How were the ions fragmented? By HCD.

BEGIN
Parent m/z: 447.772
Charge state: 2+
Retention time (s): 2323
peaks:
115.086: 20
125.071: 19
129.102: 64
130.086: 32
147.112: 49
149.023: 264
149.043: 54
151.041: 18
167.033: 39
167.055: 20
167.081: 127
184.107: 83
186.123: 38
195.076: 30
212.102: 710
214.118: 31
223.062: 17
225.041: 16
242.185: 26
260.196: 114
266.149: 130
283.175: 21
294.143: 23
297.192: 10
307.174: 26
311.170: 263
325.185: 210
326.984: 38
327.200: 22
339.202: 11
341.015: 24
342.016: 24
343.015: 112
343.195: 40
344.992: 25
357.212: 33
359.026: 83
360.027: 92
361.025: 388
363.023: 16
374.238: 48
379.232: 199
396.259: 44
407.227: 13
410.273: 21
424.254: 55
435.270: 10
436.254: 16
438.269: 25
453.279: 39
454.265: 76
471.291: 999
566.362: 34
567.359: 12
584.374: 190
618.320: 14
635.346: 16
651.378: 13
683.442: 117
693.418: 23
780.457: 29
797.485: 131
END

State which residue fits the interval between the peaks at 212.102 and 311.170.
Here the gap is 99.068, a match for valine (V) with its residue mass of 99.068.

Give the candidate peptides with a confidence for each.
1. PNVIPNLK, almost certain, 99%

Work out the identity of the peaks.
471.29 is y4, 212.10 is b2, 311.17 is b3, 325.19 is IPN internal, 584.37 is y5, 797.49 is y7, 683.44 is y6, 260.20 is y2, 184.11 is a2, 454.27 is y4-NH3, 129.10 is y1-H2O, 424.25 is b4, 147.11 is y1, 374.24 is y3, 396.26 is a4, 453.28 is y4-H2O, 186.12 is NV-CO internal, 357.21 is y3-NH3, 130.09 is y1-NH3, 214.12 is NV internal, 195.08 is b2-NH3, 780.46 is y7-NH3, 242.19 is y2-H2O, 438.27 is IPNL internal, 294.14 is b3-NH3, 327.20 is NVI internal, 283.18 is a3, 635.35 is b6, 618.32 is b6-NH3, 407.23 is b4-NH3

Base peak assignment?
That peak, m/z 471.291, is y4: the last 4 residues (PNLK), charge 1+.

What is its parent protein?
Cilia- and flagella-associated protein 300 (CFAP300, Q9BRQ4), residues 70 to 77.